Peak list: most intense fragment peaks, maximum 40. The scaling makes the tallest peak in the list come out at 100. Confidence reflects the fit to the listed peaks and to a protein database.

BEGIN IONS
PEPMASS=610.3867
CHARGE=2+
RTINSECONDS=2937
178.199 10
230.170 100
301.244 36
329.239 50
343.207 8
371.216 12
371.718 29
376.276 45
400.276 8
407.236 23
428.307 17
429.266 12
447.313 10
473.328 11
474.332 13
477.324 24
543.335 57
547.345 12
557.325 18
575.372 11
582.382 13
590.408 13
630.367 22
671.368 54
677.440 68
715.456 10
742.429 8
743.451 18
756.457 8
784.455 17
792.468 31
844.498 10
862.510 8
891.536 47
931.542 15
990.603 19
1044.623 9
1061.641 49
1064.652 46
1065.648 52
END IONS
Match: [TMT6plex]-VVDSLTK[TMT6plex]
Confidence: 99%
Calculated monoisotopic mass: 1218.7589 Da | Error: -0.1 ppm | Explained intensity: 53% | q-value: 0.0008
Ions assigned:
cleaved tag	230.170
a(1)	301.244
b(1)	329.239
y(1)	376.276
b(2)	428.307
y(2)	477.324
b(3)	543.335
y(3)	590.408
b(4)	630.367
y(4)	677.440
a(5)	715.456
b(5)	743.451
y(5)	792.468
b(6)	844.498
y(6)	891.536

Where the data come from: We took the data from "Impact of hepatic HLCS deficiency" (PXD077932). Source species: Mus musculus. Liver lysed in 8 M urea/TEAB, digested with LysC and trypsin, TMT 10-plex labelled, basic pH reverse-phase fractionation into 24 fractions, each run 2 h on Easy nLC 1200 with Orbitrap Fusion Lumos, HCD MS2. The sample: run type: fraction series; material: liver; genotype: Hlcs floxed; time: 24 h fasted; tmt mix: eGFP-injected control and iCre-injected Hlcs liver knockout; fraction: 7. Digestion of the proteins employed trypsin. Which instrument and fragmentation? Orbitrap Fusion Lumos and HCD.